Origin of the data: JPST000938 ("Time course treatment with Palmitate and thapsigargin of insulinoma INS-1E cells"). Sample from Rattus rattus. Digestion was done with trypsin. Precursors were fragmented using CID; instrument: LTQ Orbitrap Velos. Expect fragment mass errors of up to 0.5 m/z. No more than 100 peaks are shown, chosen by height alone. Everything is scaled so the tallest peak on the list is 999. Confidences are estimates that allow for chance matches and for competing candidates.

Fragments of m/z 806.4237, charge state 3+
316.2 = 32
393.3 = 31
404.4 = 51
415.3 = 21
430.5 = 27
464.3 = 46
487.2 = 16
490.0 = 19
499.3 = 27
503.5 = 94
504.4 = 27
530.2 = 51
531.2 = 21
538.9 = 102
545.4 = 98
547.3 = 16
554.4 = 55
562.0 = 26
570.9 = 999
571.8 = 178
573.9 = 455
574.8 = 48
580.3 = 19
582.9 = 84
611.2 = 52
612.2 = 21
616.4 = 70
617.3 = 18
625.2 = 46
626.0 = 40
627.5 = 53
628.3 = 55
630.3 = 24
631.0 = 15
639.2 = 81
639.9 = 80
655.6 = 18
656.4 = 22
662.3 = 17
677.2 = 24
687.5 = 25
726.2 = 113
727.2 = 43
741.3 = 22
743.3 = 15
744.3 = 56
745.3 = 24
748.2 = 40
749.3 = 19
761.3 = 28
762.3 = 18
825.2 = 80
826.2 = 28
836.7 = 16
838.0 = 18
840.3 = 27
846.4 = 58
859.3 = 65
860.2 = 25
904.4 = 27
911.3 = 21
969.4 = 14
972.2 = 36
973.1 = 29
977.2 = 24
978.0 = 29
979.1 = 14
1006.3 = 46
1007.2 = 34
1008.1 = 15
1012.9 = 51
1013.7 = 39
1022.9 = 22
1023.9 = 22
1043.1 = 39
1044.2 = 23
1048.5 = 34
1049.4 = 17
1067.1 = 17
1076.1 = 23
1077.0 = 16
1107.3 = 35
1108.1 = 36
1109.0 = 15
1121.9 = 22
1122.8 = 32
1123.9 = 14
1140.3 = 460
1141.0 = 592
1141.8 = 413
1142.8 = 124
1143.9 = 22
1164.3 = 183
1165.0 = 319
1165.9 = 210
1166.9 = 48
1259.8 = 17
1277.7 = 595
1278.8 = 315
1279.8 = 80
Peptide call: (+304.21)-VVLQDFTGIPAM(+15.99)VDFAAM(+15.99)R
Estimated probability: 0.99
Modified residues: an iTRAQ 8-plex tag on the N-terminus, oxidation on M12 and oxidation on M18
Chemical formula: C101[13C]7H173N26[15N]O31S2
Precursor error: +2.3 ppm
Cleavages seen: 10 of 18
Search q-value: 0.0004
Neutral mass: 2416.249 Da
Order taken from the database: V1-L3, T7-G8, P10-A11, F15-R19
Peak identities: 570.9 (y10++), 1277.7 (b9), 1140.3 (y10), 1278.8 (b9 isotope), 1164.3 (b8), 726.2 (y6), 503.5 (b6++ or b2), 582.9 (b8++), 639.2 (b9++), 825.2 (y7), 616.4 (b3), 859.3 (b5), 744.3 (b4), 611.2 (y5), 1006.3 (b6), 727.2 (y6 isotope), 972.2 (y8), 1007.2 (b6 isotope), 826.2 (y7 isotope), 860.2 (b5 isotope), 745.3 (b4 isotope), 612.2 (y5 isotope), 617.3 (b3 isotope)